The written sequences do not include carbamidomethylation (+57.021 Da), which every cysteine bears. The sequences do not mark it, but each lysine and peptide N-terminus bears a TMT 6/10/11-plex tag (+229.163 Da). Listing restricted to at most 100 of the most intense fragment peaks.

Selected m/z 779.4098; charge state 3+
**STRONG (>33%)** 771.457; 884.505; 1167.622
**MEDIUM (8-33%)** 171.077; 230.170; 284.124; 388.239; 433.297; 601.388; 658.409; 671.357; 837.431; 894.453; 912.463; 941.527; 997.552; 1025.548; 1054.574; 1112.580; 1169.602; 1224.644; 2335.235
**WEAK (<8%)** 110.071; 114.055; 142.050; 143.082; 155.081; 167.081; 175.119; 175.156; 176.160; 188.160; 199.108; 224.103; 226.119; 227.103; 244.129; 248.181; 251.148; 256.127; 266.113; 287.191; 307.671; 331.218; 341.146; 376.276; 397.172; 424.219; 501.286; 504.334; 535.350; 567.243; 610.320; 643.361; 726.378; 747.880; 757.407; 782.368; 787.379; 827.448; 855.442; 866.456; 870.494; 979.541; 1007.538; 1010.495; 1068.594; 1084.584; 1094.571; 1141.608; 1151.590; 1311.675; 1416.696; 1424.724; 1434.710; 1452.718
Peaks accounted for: 376.276 -> y(1); 433.297 -> y(2); 504.334 -> y(3); 601.388 -> y(4); 658.409 -> y(5); 771.457 -> y(6); 884.505 -> y(7); 941.527 -> y(8); 1054.574 -> y(9); 1167.622 -> y(10); 1224.644 -> y(11); 1311.675 -> y(12); 331.218 -> b(1); 388.239 -> b(2); 501.286 -> b(3); 671.357 -> b(5); 855.442 -> b(7); 912.463 -> b(8); 1025.548 -> b(9); 1112.580 -> b(10); 1169.602 -> b(11); 1452.718 -> b(14); 837.431 -> b(7)-H2O; 894.453 -> b(8)-H2O; 1007.538 -> b(9)-H2O; 1094.571 -> b(10)-H2O; 1151.590 -> b(11)-H2O; 1434.710 -> b(14)-H2O; 643.361 -> a(5); 827.448 -> a(7); 997.552 -> a(9); 1084.584 -> a(10); 1141.608 -> a(11); 1424.724 -> a(14); 143.082 -> internal-GP(ox)-CO; 155.081 -> internal-GP; 171.077 -> internal-GP(ox); 199.108 -> internal-P(ox)P(ox)-CO; 226.119 -> internal-GPA; 227.103 -> internal-P(ox)P(ox); 284.124 -> internal-GP(ox)P(ox); 341.146 -> internal-GP(ox)P(ox)G; 397.172 -> internal-P(ox)P(ox)GP(ox); 567.243 -> internal-P(ox)P(ox)GP(ox)P(ox)G; 230.170 -> whole tag
Putative IDs:
- TGP(ox)P(ox)GPSGISGP(ox)P(ox)GP(ox)P(ox)GPAGK | 0.75
- something else | 0.25
Measured neutral mass: 2335.208 Da

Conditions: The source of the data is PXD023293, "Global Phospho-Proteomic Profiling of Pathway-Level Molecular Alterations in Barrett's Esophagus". Organism(s): Homo sapiens. Sample conditions: material: esophageal biopsy; multiplexed: Barrett's esophagus, paired adjacent normal and non-Barrett's control biopsies. The digestion used trypsin. Instrument of acquisition: Q Exactive HF-X. Fragment peaks have been charge-reduced to 1+ wherever their charge could be determined.